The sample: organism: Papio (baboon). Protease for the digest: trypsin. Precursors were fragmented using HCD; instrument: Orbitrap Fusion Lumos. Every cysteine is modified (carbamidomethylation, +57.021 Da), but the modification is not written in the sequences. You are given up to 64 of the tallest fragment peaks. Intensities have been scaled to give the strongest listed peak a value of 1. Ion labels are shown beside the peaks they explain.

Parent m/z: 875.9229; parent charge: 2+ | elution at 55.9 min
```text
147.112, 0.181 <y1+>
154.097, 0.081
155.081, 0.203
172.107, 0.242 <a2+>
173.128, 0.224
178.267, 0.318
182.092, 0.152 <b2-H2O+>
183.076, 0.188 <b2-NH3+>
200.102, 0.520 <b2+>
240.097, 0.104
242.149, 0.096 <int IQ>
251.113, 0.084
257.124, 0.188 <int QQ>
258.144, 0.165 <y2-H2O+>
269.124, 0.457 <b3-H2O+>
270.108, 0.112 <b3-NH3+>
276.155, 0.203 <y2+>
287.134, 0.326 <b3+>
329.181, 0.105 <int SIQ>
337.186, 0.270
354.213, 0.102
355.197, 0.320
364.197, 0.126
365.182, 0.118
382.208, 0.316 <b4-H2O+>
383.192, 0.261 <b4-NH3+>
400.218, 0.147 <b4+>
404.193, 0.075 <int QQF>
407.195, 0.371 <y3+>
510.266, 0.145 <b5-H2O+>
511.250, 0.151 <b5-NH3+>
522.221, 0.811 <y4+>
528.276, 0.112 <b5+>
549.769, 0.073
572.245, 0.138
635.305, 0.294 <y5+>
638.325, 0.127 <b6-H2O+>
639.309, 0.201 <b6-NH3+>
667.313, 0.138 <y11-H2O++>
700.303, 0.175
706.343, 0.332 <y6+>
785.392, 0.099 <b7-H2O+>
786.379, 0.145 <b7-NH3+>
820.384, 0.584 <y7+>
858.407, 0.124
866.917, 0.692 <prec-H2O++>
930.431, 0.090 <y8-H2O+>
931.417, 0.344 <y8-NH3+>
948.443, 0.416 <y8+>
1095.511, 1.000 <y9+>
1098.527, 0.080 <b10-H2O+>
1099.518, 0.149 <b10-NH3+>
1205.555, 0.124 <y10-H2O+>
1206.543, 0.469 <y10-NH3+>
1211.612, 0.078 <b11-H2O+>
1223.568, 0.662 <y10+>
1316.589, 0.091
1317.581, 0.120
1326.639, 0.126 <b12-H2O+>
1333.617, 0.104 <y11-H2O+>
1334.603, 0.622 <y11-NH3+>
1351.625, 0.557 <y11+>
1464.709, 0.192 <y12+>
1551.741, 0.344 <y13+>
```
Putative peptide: QASIQQFQNAIDMEK
Chance of being right: 0.99
Elemental formula: C74H119N21O26S; Theoretical neutral mass: 1749.8356 Da; Backbone bonds with an ion: 13 of 14; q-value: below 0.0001; Order not shown by the fragments: Q1-A2